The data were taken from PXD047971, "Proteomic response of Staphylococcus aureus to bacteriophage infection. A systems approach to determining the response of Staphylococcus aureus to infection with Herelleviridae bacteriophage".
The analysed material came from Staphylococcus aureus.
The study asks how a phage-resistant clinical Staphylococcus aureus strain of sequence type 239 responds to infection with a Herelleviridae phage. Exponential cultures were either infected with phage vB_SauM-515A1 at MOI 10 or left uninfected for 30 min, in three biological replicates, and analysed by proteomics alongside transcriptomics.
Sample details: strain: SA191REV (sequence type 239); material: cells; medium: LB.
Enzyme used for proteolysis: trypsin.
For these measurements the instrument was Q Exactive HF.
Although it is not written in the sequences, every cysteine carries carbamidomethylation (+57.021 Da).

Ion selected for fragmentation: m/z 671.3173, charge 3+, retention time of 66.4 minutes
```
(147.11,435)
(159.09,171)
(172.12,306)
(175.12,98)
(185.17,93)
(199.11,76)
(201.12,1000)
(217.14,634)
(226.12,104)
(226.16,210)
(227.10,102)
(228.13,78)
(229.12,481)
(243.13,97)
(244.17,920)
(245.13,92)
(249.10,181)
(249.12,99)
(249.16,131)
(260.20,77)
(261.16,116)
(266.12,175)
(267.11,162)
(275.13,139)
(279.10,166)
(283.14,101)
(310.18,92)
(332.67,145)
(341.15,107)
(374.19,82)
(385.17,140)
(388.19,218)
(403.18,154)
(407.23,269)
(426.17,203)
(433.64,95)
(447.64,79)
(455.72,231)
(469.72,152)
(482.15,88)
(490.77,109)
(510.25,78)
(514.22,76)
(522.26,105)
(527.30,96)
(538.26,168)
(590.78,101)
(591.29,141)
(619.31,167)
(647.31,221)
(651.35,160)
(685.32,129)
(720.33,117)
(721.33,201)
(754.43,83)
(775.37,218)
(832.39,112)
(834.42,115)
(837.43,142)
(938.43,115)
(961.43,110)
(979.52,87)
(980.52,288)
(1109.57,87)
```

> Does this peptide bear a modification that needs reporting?
None to report.

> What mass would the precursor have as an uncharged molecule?
A neutral mass of 2010.930 Da follows from (m/z − 1.00728) × 3.

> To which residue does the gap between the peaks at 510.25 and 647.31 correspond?
The residue mass of histidine (H) is 137.06, which matches the gap of 137.06.

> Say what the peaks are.
147.11 → y1
217.14 → a2
226.16 → y2-H2O
244.17 → y2
245.13 → b2
388.19 → b6^2
403.18 → int QHH
407.23 → y3
426.17 → int FYD
469.72 → b7^2
510.25 → b4
522.26 → y4
590.78 → b9^2
591.29 → b9^2 isotope
619.31 → a5
647.31 → b5
685.32 → y5
775.37 → b6
832.39 → y6
938.43 → b7
961.43 → y7

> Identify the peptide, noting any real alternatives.
MLQHHQYIEFYDYPK [almost certain]

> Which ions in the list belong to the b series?
b2, b4, b5, b6, b7 and b9.